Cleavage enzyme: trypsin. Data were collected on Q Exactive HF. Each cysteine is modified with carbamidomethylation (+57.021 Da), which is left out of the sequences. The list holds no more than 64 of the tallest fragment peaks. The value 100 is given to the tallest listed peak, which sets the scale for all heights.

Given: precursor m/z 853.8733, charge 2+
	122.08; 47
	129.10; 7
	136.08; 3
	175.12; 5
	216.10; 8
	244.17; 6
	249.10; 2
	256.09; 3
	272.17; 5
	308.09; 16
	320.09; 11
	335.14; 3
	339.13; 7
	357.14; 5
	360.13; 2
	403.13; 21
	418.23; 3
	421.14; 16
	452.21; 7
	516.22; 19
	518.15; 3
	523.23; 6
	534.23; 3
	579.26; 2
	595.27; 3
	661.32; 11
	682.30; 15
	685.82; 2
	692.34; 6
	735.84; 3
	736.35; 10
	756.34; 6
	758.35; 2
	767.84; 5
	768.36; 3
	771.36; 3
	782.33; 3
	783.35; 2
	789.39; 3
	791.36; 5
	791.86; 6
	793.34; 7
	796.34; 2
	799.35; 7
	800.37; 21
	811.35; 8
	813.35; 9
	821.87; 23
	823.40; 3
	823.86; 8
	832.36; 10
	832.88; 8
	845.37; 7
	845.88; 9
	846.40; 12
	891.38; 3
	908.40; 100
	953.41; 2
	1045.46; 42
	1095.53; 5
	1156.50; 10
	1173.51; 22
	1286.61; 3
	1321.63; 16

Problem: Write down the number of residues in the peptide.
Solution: Peptide length = 13 residues.

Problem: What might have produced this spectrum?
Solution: (carb)-EM(ox)TIQHPESCYRP - 90%

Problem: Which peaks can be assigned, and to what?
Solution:
mz,ion
136.08,imm Y
256.09,b2-CH4SO
272.17,y2
320.09,b2
357.14,b3-CH4SO
403.13,b3-H2O
421.14,b3
516.22,b4-H2O
523.23,y8^2
534.23,b4
595.27,y4
682.30,y5
685.82,y11-NH3^2
782.33,b6-NH3
793.34,y6-H2O
796.34,b12^2
799.35,b6
811.35,y6
821.87,prec-CH4SO^2
845.37,prec-NH3^2
891.38,y7-NH3
908.40,y7
1045.46,y8
1156.50,y9-NH3
1173.51,y9
1286.61,y10